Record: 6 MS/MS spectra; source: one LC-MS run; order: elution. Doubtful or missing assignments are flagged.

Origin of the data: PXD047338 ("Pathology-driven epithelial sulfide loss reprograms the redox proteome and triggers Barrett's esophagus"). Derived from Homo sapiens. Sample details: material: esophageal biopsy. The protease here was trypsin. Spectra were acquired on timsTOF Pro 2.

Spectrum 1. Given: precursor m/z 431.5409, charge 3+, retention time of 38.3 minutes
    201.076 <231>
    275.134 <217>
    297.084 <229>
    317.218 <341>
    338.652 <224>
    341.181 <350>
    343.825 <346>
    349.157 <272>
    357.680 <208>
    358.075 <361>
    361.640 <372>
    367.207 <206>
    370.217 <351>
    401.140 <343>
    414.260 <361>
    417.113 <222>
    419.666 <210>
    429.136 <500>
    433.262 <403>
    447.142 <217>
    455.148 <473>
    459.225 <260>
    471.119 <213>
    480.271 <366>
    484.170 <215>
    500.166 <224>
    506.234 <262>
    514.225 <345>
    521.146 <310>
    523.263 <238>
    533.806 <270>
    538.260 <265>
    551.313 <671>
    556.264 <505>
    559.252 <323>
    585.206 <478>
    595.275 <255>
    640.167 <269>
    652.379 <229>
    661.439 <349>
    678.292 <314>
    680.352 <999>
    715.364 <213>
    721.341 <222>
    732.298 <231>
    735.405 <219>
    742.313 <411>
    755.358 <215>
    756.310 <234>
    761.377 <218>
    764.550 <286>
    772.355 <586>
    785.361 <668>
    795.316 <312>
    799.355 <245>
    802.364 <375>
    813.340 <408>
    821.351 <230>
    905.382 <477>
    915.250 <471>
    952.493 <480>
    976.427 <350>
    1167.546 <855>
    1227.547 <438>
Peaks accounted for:
  317.218 y3
  401.140 a3
  429.136 b3
  551.313 y5
  680.352 y6
  742.313 b6
  795.316 b7-H2O
  813.340 b7
What it could be:
1. M(ox)KEIAEAYLGK plus an aluminium ion in place of three protons (+23.958 Da), site not determined | fairly high, 90%
Observed mass: 1291.601 Da

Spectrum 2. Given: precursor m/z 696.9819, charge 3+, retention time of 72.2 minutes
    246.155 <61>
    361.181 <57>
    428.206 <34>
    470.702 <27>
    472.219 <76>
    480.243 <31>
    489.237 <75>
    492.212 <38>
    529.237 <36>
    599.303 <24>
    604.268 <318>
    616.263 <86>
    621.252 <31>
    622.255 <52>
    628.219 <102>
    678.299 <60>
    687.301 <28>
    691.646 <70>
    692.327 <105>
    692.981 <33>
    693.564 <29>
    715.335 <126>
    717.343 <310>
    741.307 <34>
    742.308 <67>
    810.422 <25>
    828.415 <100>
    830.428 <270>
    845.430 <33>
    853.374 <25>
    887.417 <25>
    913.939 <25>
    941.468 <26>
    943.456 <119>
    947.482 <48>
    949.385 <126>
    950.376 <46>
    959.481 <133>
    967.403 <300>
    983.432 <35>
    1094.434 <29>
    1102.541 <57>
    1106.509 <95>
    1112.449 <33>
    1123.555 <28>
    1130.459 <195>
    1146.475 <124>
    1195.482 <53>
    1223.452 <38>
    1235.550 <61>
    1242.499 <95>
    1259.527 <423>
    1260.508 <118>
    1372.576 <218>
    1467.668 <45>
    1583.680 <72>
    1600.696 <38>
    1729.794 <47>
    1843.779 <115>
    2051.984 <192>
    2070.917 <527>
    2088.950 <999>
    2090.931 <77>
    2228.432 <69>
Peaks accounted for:
  246.155 y2
  361.181 y3
  472.219 b4
  489.237 y4
  492.212 y8^2
  529.237 b5
  604.268 y5
  616.263 b6
  621.252 b11-H2O^2
  622.255 y10-H2O^2
  678.299 b12-NH3^2
  715.335 b7
  717.343 y6
  810.422 b8-H2O
  828.415 b8
  830.428 y7
  943.456 b9
  949.385 b17-NH3^2
  983.432 y8
  1106.509 b10
  1146.475 y9
  1242.499 b11-NH3
  1259.527 b11
  1372.576 b12
  1467.668 b13-H2O
  1583.680 b14-NH3
  1600.696 b14
  1843.779 b16
What it could be:
1. RAEDGSVIDYELIDQDAR plus an aluminium ion in place of three protons (+23.958 Da), site not determined | fairly high, 90%
Observed mass: 2087.924 Da

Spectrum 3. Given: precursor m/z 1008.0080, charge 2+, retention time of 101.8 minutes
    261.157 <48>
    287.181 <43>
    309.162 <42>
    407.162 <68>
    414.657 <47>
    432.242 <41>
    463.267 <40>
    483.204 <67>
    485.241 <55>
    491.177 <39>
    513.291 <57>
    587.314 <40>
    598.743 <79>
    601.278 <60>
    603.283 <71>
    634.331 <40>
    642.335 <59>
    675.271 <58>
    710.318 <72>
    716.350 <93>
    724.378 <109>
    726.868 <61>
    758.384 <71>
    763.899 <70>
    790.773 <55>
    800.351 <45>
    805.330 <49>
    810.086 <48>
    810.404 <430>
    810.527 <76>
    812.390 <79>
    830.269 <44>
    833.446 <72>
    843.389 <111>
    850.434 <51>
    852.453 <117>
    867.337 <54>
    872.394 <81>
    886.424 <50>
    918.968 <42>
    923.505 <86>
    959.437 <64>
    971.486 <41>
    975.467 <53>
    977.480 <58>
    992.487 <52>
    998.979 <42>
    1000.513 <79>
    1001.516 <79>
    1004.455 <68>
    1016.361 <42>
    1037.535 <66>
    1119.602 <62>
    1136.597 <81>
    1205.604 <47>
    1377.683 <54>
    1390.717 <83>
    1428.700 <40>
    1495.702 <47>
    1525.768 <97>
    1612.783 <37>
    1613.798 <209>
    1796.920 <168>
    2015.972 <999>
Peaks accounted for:
  587.314 b6
  716.350 b7
  810.404 y8
  923.505 y9
  1037.535 y10
  1136.597 y11
  1205.604 b11
  1428.700 y13
  1525.768 y14
  1612.783 y15
  1796.920 y17
What it could be:
1. AFLASPEYVNLPIN(-nh3)GNGKQ | low, 40%
2. AFLASPEYVNLPINGN(-nh3)GKQ | very low, 25%
3. AFLASPEYVNLPINGNGKQ(-nh3) | very low, 5%
These differ only in where the modification sits.
Observed mass: 2014.001 Da

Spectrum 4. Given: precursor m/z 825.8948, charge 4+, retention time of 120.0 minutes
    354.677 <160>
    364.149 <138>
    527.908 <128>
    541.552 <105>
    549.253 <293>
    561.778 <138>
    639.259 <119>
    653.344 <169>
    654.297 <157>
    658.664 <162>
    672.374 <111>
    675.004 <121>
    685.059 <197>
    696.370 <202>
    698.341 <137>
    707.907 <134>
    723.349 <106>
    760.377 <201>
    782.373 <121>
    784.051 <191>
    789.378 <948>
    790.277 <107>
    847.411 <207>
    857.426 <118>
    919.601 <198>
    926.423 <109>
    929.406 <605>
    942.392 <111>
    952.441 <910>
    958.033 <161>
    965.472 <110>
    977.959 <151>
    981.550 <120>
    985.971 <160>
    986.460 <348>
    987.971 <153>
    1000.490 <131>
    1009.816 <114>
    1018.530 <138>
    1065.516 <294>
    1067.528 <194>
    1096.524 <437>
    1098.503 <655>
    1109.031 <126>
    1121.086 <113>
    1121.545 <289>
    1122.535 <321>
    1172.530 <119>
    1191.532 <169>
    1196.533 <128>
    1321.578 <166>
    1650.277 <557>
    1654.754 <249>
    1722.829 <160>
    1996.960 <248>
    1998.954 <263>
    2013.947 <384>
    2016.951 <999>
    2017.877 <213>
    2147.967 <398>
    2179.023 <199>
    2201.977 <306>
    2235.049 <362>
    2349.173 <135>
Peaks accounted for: no assignments
What it could be: not identified
Observed mass: 3299.550 Da

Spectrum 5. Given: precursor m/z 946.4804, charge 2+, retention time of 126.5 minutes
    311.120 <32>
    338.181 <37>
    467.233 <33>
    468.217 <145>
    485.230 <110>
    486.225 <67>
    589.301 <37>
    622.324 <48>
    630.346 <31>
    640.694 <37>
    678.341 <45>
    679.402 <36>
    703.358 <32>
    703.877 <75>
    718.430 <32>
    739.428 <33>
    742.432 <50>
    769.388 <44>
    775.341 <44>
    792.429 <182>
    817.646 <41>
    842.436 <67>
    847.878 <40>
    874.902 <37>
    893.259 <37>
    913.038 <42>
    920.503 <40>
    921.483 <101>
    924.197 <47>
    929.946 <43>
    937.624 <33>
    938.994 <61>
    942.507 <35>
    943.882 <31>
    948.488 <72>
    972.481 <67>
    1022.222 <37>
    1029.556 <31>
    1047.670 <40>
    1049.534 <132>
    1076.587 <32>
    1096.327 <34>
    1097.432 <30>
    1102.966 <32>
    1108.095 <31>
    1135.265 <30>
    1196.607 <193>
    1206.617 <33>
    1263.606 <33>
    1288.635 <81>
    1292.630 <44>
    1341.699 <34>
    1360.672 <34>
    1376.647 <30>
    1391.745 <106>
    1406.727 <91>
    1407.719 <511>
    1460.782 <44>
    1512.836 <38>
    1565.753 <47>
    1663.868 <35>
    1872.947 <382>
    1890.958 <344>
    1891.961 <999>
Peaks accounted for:
  338.181 b3-H2O
  467.233 b4-H2O
  468.217 b4-NH3
  485.230 b4
  678.341 b6-NH3
  703.877 y11^2
  792.429 y6
  842.436 b7
  920.503 y7
  1049.534 y8
  1196.607 y9
  1406.727 y11
  1407.719 y11 iso1
  1890.958 prec
  1891.961 prec iso1
What it could be:
1. QNLEPLFEQYINNLR via the M+1 peak | medium, 75%
2. QN(deam)LEPLFEQYINNLR | very low, 15%
Observed mass: 1890.946 Da (M+1 peak)

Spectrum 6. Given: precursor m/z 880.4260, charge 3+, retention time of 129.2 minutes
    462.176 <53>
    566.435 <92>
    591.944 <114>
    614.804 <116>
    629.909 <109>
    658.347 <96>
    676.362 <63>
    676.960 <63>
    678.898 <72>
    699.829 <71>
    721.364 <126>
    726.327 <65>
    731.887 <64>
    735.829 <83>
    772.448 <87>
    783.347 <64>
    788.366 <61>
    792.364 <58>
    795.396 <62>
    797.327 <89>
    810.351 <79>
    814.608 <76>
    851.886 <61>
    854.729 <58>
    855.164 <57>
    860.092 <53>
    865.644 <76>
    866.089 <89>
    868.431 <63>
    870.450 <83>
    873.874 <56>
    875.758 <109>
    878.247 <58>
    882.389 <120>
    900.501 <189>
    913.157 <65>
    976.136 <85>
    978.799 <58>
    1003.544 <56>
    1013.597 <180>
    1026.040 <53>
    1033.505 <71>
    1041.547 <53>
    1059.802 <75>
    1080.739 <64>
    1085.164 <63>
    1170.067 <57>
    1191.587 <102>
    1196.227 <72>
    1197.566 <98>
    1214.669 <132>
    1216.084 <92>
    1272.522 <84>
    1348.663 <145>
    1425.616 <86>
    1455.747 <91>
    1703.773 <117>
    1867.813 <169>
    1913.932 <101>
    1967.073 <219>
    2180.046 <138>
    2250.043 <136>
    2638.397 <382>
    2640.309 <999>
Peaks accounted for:
  772.448 y7
  900.501 y8
  1013.597 y9
  1867.813 b17
  2180.046 b20
What it could be:
1. KLEGDSTDLSDQIAELQAQIAELK with an aluminium ion in place of three protons (+23.958 Da); the site is not settled | low, 40%
Observed mass: 2638.256 Da